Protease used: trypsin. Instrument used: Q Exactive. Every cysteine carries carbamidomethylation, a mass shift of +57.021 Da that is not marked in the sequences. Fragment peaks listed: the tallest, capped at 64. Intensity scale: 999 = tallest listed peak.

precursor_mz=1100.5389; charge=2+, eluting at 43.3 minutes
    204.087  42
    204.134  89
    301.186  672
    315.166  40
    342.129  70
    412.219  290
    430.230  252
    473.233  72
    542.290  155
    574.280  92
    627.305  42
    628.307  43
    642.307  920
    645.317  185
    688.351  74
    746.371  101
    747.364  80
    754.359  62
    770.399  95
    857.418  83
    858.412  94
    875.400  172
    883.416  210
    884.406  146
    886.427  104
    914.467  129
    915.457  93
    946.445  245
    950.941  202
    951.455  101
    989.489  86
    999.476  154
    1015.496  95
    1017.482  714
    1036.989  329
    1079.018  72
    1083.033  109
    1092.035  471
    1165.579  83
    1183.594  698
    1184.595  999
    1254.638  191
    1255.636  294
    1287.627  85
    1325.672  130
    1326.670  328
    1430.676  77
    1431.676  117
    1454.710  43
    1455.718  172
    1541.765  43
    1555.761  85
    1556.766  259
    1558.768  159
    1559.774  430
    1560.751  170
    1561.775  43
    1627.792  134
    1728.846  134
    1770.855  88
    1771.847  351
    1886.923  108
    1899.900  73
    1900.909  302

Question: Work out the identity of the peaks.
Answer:
- y2, 204.134
- y3, 301.186
- b3, 315.166
- int PDE, 342.129
- y4-H2O, 412.219
- y4, 430.230
- b5, 473.233
- int PATGSK, 542.290
- b6, 574.280
- b7-H2O, 627.305
- y6, 642.307
- b7, 645.317
- b8, 746.371
- y7, 770.399
- b9, 875.400
- y9, 914.467
- b10, 946.445
- a11, 989.489
- b11-H2O, 999.476
- y10, 1015.496
- b11, 1017.482
- parent-NH3^2, 1092.035
- y12-H2O, 1165.579
- y12, 1183.594
- y12+i, 1184.595
- y13, 1254.638
- y13+i, 1255.636
- y14, 1325.672
- b16, 1430.676
- b16+i, 1431.676
- y15, 1454.710
- b17-NH3, 1541.765
- y16, 1555.761
- b17, 1558.768
- b19, 1770.855
- b20, 1899.900

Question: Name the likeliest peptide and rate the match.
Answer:
* KGEGTTATEAAPATGSKPDEPGK [very strong, 99%]

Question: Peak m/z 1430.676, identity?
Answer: The peak at m/z 1430.676 is b16: the first 16 residues (KGEGTTATEAAPATGS), charge 1+.

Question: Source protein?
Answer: Neuromodulin (EGK_11312, G7MKD0, Macaca mulatta), residues 118 to 140.